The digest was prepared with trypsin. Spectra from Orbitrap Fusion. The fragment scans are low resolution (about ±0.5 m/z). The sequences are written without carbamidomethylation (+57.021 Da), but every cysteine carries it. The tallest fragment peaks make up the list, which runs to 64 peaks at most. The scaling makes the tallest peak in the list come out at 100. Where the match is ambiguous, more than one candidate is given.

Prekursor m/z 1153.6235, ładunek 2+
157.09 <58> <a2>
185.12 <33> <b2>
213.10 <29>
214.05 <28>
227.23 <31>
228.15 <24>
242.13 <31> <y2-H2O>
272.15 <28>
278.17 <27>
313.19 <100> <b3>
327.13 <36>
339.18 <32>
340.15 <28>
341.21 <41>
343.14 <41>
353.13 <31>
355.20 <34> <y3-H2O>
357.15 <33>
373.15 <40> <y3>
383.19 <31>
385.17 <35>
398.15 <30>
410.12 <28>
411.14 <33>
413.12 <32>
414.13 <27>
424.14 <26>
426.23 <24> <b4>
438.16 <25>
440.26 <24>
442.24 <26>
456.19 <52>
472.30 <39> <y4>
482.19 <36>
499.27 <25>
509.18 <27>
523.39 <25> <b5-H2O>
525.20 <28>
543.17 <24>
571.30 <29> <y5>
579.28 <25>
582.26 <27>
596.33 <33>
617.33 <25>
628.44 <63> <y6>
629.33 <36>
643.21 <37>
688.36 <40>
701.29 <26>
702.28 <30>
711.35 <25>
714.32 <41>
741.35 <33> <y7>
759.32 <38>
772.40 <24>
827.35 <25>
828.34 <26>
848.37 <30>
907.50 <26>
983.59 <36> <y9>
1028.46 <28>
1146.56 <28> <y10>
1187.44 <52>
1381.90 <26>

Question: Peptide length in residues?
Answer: A total of 21 residues.

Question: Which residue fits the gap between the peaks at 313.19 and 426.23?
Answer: Between the peaks lies a gap of 113.04, matching leucine or isoleucine (L/I), for which the residue mass is 113.08.

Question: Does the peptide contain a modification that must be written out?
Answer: Modifications to report: none.

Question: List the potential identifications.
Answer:
1. AIQLDANYAEAYQNLGVVLLK	0.99

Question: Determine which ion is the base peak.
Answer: The annotation at m/z 313.19 is b3, which stands for the first 3 residues (AIQ), charge 1+.